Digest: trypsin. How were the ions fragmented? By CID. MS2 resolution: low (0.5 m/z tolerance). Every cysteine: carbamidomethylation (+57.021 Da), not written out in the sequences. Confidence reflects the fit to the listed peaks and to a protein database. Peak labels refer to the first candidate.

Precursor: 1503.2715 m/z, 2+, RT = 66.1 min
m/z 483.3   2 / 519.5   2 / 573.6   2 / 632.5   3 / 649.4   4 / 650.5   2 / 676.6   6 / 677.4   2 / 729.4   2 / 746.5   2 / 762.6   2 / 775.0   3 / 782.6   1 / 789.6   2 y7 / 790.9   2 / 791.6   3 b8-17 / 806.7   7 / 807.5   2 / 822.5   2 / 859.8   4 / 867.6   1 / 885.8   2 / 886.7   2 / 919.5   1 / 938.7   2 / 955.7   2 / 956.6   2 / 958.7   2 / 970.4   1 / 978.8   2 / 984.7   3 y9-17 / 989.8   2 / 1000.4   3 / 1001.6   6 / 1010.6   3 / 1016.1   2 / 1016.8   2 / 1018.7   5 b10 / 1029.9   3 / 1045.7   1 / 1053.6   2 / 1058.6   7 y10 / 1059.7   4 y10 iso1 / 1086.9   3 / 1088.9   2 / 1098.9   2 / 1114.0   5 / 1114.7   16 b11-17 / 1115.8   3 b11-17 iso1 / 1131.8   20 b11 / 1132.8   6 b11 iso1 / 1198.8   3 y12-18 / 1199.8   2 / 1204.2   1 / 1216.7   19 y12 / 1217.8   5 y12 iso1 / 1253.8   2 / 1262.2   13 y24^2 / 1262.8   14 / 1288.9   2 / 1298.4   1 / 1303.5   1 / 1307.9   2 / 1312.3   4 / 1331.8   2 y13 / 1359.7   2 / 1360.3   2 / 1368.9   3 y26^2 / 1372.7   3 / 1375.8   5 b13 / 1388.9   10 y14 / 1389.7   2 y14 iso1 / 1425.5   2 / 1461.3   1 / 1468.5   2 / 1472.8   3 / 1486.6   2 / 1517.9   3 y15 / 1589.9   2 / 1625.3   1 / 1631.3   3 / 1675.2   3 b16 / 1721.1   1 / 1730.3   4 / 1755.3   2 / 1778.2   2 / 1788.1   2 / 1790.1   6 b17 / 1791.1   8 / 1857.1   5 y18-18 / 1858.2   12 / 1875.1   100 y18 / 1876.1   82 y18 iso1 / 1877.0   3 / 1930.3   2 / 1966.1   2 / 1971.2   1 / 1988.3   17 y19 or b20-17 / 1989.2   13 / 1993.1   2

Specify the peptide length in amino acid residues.
Its length is 29 residues.

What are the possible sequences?
GVLNVPNNPIIPFIEGDGTGPDIWNAASK
Posterior probability: 0.99

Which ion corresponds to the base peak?
The signal at m/z 1875.1 is annotated y18: the last 18 residues (PFIEGDGTGPDIWNAASK), charge 1+.

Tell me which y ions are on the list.
y7, y10, y12, y13, y14, y15, y18, y24 and y26.

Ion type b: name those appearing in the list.
b10, b11, b13, b16 and b17.